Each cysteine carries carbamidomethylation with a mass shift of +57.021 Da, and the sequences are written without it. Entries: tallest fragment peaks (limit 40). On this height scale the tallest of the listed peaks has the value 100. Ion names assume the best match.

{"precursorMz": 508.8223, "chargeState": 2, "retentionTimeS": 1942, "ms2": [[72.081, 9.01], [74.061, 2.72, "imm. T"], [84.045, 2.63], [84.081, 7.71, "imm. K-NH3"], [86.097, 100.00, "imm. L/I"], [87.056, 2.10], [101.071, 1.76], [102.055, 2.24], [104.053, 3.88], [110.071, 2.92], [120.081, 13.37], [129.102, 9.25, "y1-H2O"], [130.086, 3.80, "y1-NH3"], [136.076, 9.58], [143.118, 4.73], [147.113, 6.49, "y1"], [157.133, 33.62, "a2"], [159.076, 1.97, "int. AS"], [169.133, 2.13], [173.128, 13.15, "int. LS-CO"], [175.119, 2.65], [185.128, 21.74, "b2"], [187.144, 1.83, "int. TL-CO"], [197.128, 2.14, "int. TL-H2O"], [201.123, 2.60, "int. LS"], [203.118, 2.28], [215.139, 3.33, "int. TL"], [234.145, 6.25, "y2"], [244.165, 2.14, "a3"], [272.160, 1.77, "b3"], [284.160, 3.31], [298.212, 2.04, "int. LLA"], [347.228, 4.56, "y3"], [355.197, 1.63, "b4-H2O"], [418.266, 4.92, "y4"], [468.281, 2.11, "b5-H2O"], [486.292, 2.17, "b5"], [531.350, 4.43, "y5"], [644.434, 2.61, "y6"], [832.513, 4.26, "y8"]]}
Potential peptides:
1) LASTLLALSK (very high, 99%)
PTMs: none; Formula: C46H85N11O14; Precursor error: +2.3 ppm; Matched intensity: 80%; Bond coverage: 8 of 9; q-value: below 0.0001; Residues the ladder does not order: L1-A2

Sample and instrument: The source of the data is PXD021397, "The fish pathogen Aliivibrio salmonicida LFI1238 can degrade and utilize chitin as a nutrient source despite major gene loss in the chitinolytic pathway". Sampled organism(s): Aliivibrio salmonicida LFI1238. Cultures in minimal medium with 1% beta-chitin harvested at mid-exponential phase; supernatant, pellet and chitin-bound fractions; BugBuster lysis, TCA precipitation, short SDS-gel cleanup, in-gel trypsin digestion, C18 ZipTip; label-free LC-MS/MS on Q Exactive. Experimental condition: strain: LFI1238; medium: minimal medium with 1% beta-chitin as sole carbon source; time: mid-exponential phase. Protein digestion was performed with trypsin. The instrument in this experiment was Q Exactive; ions were fragmented by HCD.